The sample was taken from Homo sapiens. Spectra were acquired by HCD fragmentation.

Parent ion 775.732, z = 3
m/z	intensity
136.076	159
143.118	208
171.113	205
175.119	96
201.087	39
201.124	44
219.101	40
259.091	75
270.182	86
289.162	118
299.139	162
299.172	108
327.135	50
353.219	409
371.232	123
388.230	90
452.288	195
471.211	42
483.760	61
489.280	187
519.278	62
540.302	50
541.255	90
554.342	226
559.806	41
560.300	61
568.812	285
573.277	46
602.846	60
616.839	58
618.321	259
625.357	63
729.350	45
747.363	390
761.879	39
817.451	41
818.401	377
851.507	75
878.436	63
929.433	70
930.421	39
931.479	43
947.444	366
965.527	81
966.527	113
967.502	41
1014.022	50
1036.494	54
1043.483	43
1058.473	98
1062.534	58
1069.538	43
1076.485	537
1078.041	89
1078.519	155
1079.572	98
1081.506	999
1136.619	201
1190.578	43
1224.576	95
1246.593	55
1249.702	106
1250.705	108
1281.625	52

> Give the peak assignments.
143.118 a2+
171.113 b2+
175.119 y1+
201.087 int. EA
201.124 int. SL
259.091 int. EE
289.162 y2+
299.172 b3+
388.230 y3+
489.280 y4+
540.302 b10++
554.342 b5+
559.806 b11-H2O++
560.300 b11-NH3++
568.812 b11++
616.839 b12-NH3++
618.321 y5+
625.357 b12++
729.350 y6-H2O+
747.363 y6+
818.401 y7+
851.507 b8+
929.433 y8-H2O+
930.421 y8-NH3+
947.444 y8+
1058.473 y9-H2O+
1069.538 y19-NH3++
1076.485 y9+
1078.041 y19++
1136.619 b11+
1246.593 y11+
1249.702 b12+
1250.705 b12+ isotope

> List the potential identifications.
AVQVRPSLNNGLEEAEETVNR - 99%

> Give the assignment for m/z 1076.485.
m/z 1076.485 = y9+; the last 9 residues (EEAEETVNR), charge 1+.

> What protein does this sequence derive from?
CTD small phosphatase-like protein 2 (CTDSPL2, Q05D32), residues 204 to 224.

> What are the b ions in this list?
b2, b3, b5, b8, b10, b11 and b12.

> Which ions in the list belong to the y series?
y1, y2, y3, y4, y5, y6, y7, y8, y9, y11 and y19.